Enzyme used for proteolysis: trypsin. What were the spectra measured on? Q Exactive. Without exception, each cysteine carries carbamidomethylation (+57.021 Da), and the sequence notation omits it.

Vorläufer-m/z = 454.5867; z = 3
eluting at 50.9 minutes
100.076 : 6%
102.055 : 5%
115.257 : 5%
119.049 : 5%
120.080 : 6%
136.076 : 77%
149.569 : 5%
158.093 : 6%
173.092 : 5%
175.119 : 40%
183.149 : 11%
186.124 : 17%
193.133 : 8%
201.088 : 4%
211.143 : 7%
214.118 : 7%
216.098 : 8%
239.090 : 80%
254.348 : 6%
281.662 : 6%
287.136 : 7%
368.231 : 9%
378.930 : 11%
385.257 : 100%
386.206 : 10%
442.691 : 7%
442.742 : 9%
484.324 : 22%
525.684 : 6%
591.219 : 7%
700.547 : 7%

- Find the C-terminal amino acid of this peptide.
  Arginine [R].

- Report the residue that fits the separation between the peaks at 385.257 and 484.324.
  It works out to 99.067, which fits valine (V) (residue mass 99.068).

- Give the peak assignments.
  102.06 → imm. E
136.08 → imm. Y
158.09 → y1-NH3
173.09 → b2
175.12 → y1
183.15 → internal PI-CO
186.12 → internal NV-CO
193.13 → y3(2+)
211.14 → internal PI
214.12 → internal NV
216.10 → internal TN
287.14 → b3
368.23 → y3-NH3
385.26 → y3
386.21 → b4
484.32 → y4

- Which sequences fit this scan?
  ATNVVETYVPIR (0.99)

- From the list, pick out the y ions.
  y1, y3 and y4.

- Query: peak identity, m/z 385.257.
  That peak, m/z 385.257, is y3: the last 3 residues (PIR), charge 1+.